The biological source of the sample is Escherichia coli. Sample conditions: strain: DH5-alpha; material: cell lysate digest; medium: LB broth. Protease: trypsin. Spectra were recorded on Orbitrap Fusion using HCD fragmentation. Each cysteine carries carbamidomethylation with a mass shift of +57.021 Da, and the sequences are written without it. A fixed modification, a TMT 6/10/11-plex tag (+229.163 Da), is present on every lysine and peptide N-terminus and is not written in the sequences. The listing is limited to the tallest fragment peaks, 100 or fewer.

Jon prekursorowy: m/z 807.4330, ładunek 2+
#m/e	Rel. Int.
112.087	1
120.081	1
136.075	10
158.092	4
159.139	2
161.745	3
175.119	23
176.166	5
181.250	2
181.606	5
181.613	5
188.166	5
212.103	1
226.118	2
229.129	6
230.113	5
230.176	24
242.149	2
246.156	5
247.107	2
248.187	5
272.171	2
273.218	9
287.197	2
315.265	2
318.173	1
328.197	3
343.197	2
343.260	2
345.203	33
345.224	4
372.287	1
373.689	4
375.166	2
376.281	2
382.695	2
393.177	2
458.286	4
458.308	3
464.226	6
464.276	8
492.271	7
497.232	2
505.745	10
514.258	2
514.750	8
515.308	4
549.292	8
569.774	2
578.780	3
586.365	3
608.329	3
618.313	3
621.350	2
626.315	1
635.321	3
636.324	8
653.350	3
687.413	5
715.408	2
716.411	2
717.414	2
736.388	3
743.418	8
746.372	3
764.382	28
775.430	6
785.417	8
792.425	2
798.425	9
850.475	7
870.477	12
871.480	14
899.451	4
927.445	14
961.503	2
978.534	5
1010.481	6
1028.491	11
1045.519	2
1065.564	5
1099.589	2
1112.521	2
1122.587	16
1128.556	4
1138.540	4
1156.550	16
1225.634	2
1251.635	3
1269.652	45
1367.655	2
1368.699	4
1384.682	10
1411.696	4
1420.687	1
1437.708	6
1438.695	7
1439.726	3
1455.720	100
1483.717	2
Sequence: DFGSQYTQLVAR
Match confidence: 99%
Alternatives: nothing close
Modified residues: only the fixed ones; Elemental formula: C69[13C]4H113N18[15N]O22; Precursor error: +6.3 ppm; Share of listed intensity explained: 50%; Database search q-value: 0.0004; Protein match: GMP synthase [glutamine-hydrolyzing] (guaA, P64295); Position in protein: 14-25; Protein's organism: Escherichia coli; Peptide ends: one end was not made by the enzyme
Marked peaks: b9 1269.652 | b1 345.203 | b5 764.382 | y1 175.119 | b8 1156.550 | y10 1122.587 | b6 927.445 | b7 1028.491 | imm. Y 136.075 | precursor-H2O++ 798.425 | a2 464.276 | b4 636.324 | b3 549.292 | y7 850.475 | b2 492.271 | y2-NH3 229.129 | b7-H2O 1010.481 | internal-TQ 230.113 | y9 1065.564 | y2 246.156 | y6 687.413 | y8 978.534 | y1-NH3 158.092 | b8-H2O 1138.540 | a8 1128.556 | b10 1368.699 | a6 899.451 | y3 345.224 | b5-H2O 746.372 | y4 458.308 | b11 1439.726 | b4-H2O 618.313 | y3-NH3 328.197 | y5 586.365 | y11++ 635.321 | b9-H2O 1251.635 | internal-QYT 393.177 | internal-TQL 343.197 | internal-QYT-H2O 375.166 | internal-QL 242.149 | y8-NH3 961.503 | imm. R-NH3 112.087 | y11-H2O++ 626.315 | imm. F 120.081 | internal-TQ-H2O 212.103